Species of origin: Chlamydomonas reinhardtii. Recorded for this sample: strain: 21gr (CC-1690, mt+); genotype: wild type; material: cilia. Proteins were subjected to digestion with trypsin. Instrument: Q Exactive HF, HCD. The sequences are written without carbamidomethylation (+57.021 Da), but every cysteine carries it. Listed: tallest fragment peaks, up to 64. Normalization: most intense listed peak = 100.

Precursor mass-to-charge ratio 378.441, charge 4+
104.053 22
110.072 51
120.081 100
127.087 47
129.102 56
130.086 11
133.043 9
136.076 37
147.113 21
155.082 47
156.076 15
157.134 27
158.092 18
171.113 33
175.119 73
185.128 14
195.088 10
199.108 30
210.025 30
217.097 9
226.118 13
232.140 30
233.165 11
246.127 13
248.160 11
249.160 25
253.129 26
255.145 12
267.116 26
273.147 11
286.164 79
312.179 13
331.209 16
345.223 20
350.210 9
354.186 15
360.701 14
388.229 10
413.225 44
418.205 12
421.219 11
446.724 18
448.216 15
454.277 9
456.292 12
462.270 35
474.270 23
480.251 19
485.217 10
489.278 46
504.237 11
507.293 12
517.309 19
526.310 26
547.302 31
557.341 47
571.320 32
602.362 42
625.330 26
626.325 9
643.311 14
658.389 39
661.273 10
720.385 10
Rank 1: LFDKDGN[Deamidated]GHITHR, probability 98%
PTMs: deamidation on N7; Molecular formula: C65H99N21O21; Share of listed intensity explained: 25%; Cleavages seen: 7 of 12
Ions assigned: 175.12 y1, 312.18 y2, 413.23 y3, 526.31 y4, 720.39 y6, 360.70 y6++, 446.72 y8++, 504.24 y9++, 158.09 y1-NH3, 255.15 y4-NH3++, 233.17 a2, 110.07 immonium H, 120.08 immonium F